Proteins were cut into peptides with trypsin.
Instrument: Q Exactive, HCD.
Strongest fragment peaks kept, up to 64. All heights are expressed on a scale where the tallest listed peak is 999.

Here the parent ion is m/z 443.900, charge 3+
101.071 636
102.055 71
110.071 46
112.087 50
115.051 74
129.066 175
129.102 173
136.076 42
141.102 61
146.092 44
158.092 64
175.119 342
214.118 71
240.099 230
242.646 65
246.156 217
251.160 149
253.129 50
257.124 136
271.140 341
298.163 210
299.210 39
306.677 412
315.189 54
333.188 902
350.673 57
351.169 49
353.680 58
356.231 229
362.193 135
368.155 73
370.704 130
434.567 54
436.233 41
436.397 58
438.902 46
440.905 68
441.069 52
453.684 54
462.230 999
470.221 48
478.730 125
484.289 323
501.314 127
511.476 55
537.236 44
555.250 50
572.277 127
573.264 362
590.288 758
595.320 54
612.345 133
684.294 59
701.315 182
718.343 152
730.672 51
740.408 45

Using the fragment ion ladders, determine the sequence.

The precursor m/z of 443.900 at charge 3+ translates to a neutral mass of 1328.678 Da.

y ladder, read from the C-terminal end, beginning with water plus a proton (19.018):
y1 175.119: +156.101 = R
y2 246.156: +71.037 = A
y3 333.188: +87.032 = S
y4 462.230: +129.042 = E
y5 590.288: +128.058 = Q
y6 718.343: +128.055 = Q
MH+ exceeds the last y ion by 611.34, corresponding to residues not identified by this step

Reading from the N-terminal end, the b series starts at a proton (1.007):
b(n) 356.231: +355.224 = residues not identified by this step
b(n) 484.289: +128.058 = Q
b(n) 612.345: +128.056 = Q
b(n) 740.408: +128.063 = Q

Sequence with mass gaps: <gap 355.224>QQQQESAR.

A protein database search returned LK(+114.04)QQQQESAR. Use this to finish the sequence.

355.224 Da is LK(+114.04), whose residues add up to 355.222.
Its calculated mass is 1328.680 Da, and the precursor gives 1328.678.

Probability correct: 99%
Ion assignments: 101.071 -> Imm-Q, 102.055 -> Imm-E, 112.087 -> Imm-R-NH3, 158.092 -> y1-NH3, 175.119 -> y1, 242.646 -> b3^2+, 246.156 -> y2, 257.124 -> internal QQ, 298.163 -> b4-NH3^2+, 306.677 -> b4^2+, 333.188 -> y3, 350.673 -> y6-H2O^2+, 351.169 -> y6-NH3^2+, 356.231 -> b2, 362.193 -> b5-NH3^2+, 370.704 -> b5^2+, 462.230 -> y4, 478.730 -> y8-H2O^2+, 484.289 -> b3, 572.277 -> y5-H2O, 573.264 -> y5-NH3, 590.288 -> y5, 595.320 -> b4-NH3, 612.345 -> b4, 701.315 -> y6-NH3, 718.343 -> y6, 740.408 -> b5